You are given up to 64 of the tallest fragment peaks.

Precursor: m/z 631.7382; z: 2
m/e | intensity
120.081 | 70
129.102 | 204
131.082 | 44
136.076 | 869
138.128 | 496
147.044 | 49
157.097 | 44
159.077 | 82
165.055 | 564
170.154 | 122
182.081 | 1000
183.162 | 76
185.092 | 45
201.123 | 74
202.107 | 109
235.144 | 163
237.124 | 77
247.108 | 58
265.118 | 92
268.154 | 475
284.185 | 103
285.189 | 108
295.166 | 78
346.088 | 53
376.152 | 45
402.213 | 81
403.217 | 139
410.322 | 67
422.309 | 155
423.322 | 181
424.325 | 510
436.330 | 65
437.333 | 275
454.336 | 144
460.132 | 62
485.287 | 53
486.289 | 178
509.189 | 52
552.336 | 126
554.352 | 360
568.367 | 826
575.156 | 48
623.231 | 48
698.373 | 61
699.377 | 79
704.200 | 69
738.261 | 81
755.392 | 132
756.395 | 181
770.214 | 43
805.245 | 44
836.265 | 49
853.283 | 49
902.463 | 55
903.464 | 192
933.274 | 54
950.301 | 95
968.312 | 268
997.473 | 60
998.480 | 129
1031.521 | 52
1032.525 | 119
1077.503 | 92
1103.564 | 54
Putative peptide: YTEDNDDDLY, 99%
Calculated mass: 1261.4623 Da
Precursor mass error: -0.3 ppm
Matched intensity: 29%
Backbone bonds with an ion: 7 of 9
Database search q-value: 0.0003
From protein: Transitional endoplasmic reticulum ATPase (VCP, P55072)
Location: 796-805
Organism: Homo sapiens
Neutral mass: 1261.462 Da
Labelled peaks: 136.076 is immonium Y, 182.081 is y1+, 237.124 is a2+, 247.108 is b2-H2O+, 265.118 is b2+, 295.166 is y2+, 346.088 is internal DDD, 376.152 is b3-H2O+, 460.132 is internal DNDD, 509.189 is b4+, 623.231 is b5+, 738.261 is b6+, 836.265 is b7-NH3+, 853.283 is b7+, 950.301 is b8-H2O+, 968.312 is b8+

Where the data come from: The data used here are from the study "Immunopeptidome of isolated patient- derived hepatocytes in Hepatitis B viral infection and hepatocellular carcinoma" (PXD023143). Species sampled: Homo sapiens. Recorded for this sample: extract: HLA-I bound peptides (immunoprecipitation). The spectra come from peptides that were not subjected to protease digestion. Fragmentation by HCD; spectra measured on Orbitrap Fusion Lumos.